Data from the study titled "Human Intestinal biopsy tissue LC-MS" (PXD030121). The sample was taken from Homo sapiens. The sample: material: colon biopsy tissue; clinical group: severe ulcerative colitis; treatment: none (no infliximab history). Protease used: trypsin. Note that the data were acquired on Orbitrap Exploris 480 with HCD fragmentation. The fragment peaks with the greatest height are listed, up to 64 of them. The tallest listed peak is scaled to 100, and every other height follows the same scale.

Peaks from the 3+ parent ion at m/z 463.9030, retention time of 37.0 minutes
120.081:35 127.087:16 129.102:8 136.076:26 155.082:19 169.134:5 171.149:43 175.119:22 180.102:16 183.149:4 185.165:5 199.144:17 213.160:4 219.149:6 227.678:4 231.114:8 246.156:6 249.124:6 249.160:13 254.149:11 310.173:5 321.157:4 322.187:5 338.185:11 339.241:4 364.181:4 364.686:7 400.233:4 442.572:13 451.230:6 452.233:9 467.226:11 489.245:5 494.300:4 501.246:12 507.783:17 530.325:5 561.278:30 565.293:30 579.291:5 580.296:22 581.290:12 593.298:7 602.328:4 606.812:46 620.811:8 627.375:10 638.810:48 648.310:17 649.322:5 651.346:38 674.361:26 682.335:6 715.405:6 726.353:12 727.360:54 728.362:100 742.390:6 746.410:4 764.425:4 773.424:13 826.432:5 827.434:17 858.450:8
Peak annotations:
y1 +R	175.119
y2 +Y	338.185
y3 +Y	501.246
y4 +F	648.310
y6 +PI	858.450
y7^2 +R	507.783
y8^2 +D	565.293
y9^2 +M(ox)	638.810
b6	742.390
y2-17	321.157
y9-64^2	606.812
p-64^3	442.572
imm F	120.081
imm Y	136.076
Candidates, best first:
#1 LM(ox)DRPIFYYR 0.99
PTMs: oxidation on M2 | Error: -2.8 ppm | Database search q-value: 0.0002 | Protein's organism: Homo sapiens | Observed mass: 1388.687 Da